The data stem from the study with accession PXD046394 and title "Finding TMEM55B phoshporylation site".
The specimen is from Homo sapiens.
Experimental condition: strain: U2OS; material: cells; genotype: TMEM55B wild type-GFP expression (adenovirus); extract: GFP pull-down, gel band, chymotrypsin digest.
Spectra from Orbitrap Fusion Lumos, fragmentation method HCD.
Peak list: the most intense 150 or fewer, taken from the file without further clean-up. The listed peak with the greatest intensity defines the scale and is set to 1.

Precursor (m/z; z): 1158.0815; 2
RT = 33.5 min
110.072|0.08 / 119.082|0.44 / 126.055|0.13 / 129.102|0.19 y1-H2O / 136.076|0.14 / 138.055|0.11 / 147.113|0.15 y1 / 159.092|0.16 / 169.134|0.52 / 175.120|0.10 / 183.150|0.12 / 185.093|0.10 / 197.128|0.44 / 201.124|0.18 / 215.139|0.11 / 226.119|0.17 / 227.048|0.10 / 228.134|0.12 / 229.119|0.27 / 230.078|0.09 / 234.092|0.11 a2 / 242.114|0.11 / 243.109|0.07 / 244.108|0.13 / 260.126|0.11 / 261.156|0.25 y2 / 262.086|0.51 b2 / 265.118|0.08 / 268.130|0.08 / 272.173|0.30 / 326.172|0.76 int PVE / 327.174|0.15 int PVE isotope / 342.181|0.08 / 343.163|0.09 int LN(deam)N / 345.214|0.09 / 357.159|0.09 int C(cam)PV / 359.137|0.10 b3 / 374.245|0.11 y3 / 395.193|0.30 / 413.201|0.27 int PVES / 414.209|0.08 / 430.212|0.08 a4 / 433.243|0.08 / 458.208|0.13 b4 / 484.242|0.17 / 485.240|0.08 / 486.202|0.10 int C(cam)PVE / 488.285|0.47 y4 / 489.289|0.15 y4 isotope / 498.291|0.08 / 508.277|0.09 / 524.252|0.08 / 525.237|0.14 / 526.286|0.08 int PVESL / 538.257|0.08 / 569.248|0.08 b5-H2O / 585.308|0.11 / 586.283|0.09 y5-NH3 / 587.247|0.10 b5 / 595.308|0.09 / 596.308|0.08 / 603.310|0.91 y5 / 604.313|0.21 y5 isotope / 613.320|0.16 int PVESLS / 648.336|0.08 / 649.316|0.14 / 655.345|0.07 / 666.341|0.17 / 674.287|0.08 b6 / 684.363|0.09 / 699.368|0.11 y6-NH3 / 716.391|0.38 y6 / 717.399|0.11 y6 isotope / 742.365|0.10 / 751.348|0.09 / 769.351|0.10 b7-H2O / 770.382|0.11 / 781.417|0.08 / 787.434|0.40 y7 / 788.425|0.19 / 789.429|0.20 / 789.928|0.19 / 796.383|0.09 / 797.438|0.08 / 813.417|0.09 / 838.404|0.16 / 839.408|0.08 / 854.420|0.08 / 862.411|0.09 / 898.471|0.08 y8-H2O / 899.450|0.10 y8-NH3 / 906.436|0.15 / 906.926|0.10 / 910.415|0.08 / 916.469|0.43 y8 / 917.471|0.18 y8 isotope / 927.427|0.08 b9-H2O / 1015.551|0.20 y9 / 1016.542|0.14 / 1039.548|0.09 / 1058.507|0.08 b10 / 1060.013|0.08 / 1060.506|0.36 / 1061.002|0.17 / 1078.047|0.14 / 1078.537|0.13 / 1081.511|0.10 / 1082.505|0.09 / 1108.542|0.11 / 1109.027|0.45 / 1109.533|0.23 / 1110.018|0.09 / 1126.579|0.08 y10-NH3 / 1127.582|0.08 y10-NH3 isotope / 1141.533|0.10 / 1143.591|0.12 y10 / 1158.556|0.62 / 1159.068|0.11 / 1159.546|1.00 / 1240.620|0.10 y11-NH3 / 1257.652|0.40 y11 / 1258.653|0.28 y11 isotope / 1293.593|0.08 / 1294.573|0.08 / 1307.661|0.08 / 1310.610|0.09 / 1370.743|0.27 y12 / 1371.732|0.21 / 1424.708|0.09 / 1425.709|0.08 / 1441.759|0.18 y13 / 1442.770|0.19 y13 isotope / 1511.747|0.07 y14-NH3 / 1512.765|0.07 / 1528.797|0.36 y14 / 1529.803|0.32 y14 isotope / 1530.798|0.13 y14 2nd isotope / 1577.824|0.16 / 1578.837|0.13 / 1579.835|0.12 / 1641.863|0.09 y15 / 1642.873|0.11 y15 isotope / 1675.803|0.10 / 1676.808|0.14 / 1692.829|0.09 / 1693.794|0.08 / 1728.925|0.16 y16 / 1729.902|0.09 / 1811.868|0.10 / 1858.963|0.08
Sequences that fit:
1) TC(cam)PVESLSAINQVEALN(deam)NLNK 0.90
2) TC(cam)PVESLSAINQVEALNN(deam)LNK 0.10
The fragments leave the site open.
Precursor error: +0.4 ppm; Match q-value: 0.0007; Species: Homo sapiens; Observed mass: 2314.148 Da